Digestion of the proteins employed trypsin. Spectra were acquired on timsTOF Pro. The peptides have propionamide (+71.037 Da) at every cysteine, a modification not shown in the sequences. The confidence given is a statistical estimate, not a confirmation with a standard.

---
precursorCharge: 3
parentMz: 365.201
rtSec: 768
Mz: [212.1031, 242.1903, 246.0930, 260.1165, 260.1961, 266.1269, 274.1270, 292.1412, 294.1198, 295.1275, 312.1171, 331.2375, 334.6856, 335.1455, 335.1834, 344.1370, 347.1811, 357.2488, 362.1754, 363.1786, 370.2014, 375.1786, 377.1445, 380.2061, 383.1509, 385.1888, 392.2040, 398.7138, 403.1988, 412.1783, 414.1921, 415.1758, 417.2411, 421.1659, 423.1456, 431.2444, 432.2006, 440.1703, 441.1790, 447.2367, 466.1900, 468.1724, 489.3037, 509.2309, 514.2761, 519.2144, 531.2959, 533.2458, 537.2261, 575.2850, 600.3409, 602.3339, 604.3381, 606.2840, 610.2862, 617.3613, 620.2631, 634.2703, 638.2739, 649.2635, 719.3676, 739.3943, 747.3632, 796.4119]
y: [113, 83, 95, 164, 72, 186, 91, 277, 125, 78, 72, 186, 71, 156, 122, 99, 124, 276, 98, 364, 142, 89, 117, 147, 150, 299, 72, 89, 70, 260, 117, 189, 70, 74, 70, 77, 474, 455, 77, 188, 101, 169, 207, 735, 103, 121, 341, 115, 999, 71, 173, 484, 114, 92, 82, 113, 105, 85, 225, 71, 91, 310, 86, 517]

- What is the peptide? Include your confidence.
  VTPGHACPIK (confident)

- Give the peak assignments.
  260.1961 is y2+; 266.1269 is GHA internal; 292.1412 is PGH internal; 357.2488 is y3+; 363.1786 is PGHA internal; 370.2014 is y6++; 383.1509 is HAC internal; 385.1888 is CPI internal; 398.7138 is y7++; 440.1703 is GHAC internal; 447.2367 is y8++; 514.2761 is y4-NH3+; 531.2959 is y4+; 537.2261 is PGHAC internal; 602.3339 is y5+; 739.3943 is y6+; 796.4119 is y7+

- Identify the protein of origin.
  Fructose-bisphosphate aldolase C (ALDOC, P09972), residues 234 to 243.

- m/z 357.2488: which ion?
  At m/z 357.2488: y3+, corresponding to the last 3 residues (PIK), charge 1+.

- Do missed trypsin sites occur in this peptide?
  No missed sites.